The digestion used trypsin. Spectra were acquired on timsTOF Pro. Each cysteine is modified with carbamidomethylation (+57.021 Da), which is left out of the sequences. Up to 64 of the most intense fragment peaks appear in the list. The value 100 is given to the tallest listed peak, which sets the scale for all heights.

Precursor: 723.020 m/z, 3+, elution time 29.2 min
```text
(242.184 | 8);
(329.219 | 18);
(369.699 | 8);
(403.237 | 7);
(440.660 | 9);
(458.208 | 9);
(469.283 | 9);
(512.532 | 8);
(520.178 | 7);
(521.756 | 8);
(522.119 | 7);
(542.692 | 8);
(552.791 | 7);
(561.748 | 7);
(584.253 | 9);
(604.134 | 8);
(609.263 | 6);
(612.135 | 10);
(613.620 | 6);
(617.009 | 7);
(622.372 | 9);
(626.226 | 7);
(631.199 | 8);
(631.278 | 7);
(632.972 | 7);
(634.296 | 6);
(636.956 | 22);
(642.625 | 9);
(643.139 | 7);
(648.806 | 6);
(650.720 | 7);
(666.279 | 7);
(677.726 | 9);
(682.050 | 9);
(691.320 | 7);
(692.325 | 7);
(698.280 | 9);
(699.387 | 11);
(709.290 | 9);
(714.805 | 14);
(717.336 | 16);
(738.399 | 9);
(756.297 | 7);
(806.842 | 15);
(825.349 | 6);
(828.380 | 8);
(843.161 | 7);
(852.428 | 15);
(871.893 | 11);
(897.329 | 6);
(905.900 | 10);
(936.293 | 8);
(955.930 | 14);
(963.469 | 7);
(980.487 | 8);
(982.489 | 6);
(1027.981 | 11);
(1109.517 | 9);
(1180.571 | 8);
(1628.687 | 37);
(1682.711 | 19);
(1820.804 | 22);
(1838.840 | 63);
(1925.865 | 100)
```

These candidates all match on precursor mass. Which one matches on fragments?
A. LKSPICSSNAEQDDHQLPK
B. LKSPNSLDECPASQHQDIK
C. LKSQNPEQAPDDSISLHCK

Pick A, LKSPICSSNAEQDDHQLPK. Ion types: b and y; matched: 14 for A, 4 for B and 4 for C.

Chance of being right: 99%
Peak assignments: y5 622.372, y7 852.428, y8 980.487, y9 1109.517, y10 1180.571, y12(2+) 691.320, y14 1628.687, y16 1838.840, y16(3+) 613.620, y17 1925.865, y17(3+) 642.625, b2 242.184, b3 329.219, b6 699.387, b15 1682.711, b16(2+) 905.900, y8-NH3 963.469, y16-H2O 1820.804, precursor-NH3(3+) 717.336, int(SPIC) 458.208